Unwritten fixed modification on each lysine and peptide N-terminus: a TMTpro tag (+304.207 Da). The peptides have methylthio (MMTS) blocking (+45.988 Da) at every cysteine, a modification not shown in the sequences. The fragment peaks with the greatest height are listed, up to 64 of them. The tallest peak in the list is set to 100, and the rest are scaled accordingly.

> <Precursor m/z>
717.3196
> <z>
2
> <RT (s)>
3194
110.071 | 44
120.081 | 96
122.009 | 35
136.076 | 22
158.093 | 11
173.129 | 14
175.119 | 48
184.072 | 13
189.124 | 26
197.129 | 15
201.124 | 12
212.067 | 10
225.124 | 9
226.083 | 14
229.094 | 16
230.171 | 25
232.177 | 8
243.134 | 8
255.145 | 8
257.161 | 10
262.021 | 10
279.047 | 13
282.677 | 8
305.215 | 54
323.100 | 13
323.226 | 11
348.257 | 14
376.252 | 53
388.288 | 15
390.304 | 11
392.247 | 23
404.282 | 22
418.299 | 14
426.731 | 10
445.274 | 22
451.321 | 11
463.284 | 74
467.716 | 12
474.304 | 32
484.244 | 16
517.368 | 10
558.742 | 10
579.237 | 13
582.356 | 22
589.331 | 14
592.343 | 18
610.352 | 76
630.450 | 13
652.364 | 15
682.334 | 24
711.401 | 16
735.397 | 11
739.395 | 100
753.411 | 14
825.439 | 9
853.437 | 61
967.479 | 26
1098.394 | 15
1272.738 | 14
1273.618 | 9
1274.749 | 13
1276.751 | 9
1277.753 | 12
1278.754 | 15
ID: ASFENNCEIG
How sure: 99%
Mods: only the fixed ones; Calculated mass: 1432.6287 Da; Matched intensity: 50%; Bonds covered: 7 of 9; From protein: Eukaryotic translation initiation factor 6 (EIF6, P56537); Species: Homo sapiens; Specificity: one end was not made by the enzyme
Peak labels:
b4+: 739.395
imm F: 120.081
b3+: 610.352
b2+: 463.284
b5+: 853.437
tag ion: 305.215
b1+: 376.252
b6+: 967.479
y2+: 189.124
b2-H2O+: 445.274
a3+: 582.356
b3-H2O+: 592.343
a4+: 711.401
internal-NN: 229.094
a1+: 348.257
internal-CE: 279.047
internal-EI-H2O: 225.124
a5+: 825.439
internal-EI: 243.134

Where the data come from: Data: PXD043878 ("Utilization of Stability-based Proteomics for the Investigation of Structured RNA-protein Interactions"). The sample comes from Homo sapiens. Recorded for this sample: strain: LNCaP; material: nuclear lysate. The sample was digested using trypsin. Run on Orbitrap Exploris 480, fragmented with HCD.